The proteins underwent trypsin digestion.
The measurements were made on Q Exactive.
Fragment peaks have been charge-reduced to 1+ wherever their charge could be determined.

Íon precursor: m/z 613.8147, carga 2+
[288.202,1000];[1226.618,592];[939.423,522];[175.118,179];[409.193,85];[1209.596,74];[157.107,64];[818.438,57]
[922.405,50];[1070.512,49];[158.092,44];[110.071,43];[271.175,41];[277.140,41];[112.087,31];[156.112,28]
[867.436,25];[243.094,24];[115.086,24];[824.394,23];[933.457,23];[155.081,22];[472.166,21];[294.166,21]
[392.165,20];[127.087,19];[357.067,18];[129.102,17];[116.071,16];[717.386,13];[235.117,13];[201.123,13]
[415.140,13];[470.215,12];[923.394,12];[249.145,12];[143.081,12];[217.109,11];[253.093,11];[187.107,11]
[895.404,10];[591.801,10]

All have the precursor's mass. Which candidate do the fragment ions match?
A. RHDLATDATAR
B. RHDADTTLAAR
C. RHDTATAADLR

Candidate C.

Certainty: high
Peak assignments:
m/z 175.118: y1
m/z 288.202: y2
m/z 717.386: y7
m/z 818.438: y8
m/z 933.457: y9
m/z 1070.512: y10
m/z 294.166: b2
m/z 409.193: b3
m/z 824.394: b8
m/z 939.423: b9
m/z 470.215: b9++
m/z 157.107: y1-H2O
m/z 158.092: y1-NH3
m/z 271.175: y2-NH3
m/z 277.140: b2-NH3
m/z 392.165: b3-NH3
m/z 922.405: b9-NH3
m/z 1226.618: prec
m/z 115.086: internal-AA-CO
m/z 143.081: internal-AA
m/z 253.093: internal-HD
m/z 110.071: imm. H
m/z 112.087: imm. R-NH3